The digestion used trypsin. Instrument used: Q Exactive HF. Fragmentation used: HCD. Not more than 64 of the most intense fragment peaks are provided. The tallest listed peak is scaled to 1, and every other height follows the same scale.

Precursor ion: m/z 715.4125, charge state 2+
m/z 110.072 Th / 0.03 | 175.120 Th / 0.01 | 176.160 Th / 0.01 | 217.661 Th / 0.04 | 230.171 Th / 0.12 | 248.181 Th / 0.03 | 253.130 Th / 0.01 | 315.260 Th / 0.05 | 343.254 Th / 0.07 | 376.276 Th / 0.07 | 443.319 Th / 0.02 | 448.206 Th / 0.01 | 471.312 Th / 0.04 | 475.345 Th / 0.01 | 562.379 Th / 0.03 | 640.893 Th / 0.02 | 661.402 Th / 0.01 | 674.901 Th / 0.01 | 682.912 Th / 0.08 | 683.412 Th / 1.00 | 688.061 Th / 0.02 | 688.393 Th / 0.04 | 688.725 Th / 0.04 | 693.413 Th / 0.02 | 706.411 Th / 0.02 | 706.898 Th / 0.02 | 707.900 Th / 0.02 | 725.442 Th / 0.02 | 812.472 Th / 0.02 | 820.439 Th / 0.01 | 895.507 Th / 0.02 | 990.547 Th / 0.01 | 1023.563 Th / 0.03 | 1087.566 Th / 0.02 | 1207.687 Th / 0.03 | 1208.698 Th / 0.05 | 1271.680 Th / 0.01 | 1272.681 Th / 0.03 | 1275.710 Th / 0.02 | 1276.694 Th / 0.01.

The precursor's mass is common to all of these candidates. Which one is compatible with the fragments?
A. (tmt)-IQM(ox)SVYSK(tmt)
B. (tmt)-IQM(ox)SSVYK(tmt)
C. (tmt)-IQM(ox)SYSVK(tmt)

Select C ((tmt)-IQM(ox)SYSVK(tmt)). Matched b and y ions: 6 for A, 6 for B and 8 for C.

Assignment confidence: 99%
Peak identities: precursor-CH4SO^2 = 683.412 | cleaved tag = 230.171 | b1 = 343.254 | y1 = 376.276 | a1 = 315.260 | b2 = 471.312 | y7-CH4SO = 1023.563 | y3 = 562.379 | precursor-H2O^2 = 706.411 | y5 = 812.472 | y6-CH4SO = 895.507 | y4 = 725.442 | a2 = 443.319 | y7 = 1087.566 | precursor-NH3^2 = 706.898 | y2 = 475.345 | b7-CH4SO = 990.547